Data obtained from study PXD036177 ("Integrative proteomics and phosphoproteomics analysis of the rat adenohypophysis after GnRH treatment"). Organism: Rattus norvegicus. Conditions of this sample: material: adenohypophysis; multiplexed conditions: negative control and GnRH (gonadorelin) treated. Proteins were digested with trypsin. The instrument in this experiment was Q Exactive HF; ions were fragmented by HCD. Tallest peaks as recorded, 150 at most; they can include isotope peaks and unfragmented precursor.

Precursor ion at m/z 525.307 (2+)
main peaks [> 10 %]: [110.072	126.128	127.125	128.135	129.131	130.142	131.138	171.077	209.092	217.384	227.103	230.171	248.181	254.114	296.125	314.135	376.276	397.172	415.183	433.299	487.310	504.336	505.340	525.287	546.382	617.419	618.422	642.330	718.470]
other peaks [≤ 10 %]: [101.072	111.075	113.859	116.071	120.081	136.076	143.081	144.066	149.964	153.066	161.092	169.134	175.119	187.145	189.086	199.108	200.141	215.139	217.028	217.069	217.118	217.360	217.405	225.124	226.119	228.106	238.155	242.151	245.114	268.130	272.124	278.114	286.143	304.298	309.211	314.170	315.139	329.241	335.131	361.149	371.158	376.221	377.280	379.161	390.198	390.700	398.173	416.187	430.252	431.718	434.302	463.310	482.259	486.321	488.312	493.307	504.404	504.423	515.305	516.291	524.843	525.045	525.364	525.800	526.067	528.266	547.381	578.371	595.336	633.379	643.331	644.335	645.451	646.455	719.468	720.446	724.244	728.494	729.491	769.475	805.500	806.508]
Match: [Acetyl]-TTSTLQK[TMT6plex]
Confidence: confident
Other candidates: n/a
Modifications: acetylation on the N-terminus and a TMT 6/10/11-plex tag on K7
Molecular formula: C42[13C]4H81N10[15N]O16
Theoretical neutral mass: 1048.5967 Da
Explained intensity: 59%
Bond coverage: 6 of 6
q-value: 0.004
Protein's organism: Rattus norvegicus
Neutral mass: 1048.599 Da
Order taken from the database: none
Peak assignments:
* 504.34 = y2
* 376.28 = y1
* 617.42 = y3
* 227.10 = b2-18
* 126.13 = tag reporter
* 128.14 = tag reporter
* 127.13 = tag reporter
* 130.14 = tag reporter
* 129.13 = tag reporter
* 131.14 = tag reporter
* 230.17 = tag ion
* 415.18 = b4-18
* 487.31 = y2-17
* 718.47 = y4
* 314.14 = b3-18
* 505.34 = y2 13C
* 618.42 = y3 13C
* 171.08 = internal TS-18
* 377.28 = y1 13C
* 805.50 = y5
* 187.15 = internal TL-28
* 719.47 = y4 13C
* 144.07 = b1
* 486.32 = y2-18
* 228.11 = b2-18 13C
* 161.09 = internal TS-28
* 245.11 = b2
* 315.14 = b3-18 13C
* 528.27 = b5-18
* 215.14 = internal TL
* 242.15 = internal LQ
* 488.31 = y2-17 13C
* 806.51 = y5 13C
* 189.09 = internal TS
* 116.07 = a1
* 416.19 = b4-18 13C
* 217.12 = a2
* 101.07 = imm. Q